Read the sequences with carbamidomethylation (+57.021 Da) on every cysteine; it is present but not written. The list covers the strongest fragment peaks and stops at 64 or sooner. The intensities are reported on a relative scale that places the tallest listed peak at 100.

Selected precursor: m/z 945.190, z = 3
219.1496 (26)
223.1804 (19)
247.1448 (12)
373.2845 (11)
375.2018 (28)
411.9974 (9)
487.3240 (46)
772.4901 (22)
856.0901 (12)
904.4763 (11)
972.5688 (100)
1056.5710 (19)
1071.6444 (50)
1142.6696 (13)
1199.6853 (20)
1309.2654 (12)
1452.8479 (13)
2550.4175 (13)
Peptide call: VFQTTGDIVLLTTSGTGAVEASVVNLIK
Reliability: fairly high
PTMs: none
Elemental formula: C126H213N31O42
Calculated monoisotopic mass: 2832.5484 Da
Share of listed intensity explained: 80%
Bond coverage: 9 of 27
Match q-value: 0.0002
Organism: Nitrososphaera viennensis
Measured neutral mass: 2832.548 Da
Fragment ions: y3 +LIK 373.2845, y4 +N 487.3240, y7 +SVV 772.4901, y9 +EA 972.5688, y10 +V 1071.6444, y11 +A 1142.6696, y12 +G 1199.6853, b2 +VF 247.1448, b3 +Q 375.2018, b10-H2O 1056.5710, a2 219.1496

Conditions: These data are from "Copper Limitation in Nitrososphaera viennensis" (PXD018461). Sample source (organism): Nitrososphaera viennensis EN76. Conditions of this sample: strain: EN76; material: cells; treatment: copper limitation (TETA chelator); time: 13 days; extract: TRIzol protein extract. Protease: trypsin. Data acquired on Q Exactive Plus. Note that fragments of known charge are reported as if singly charged.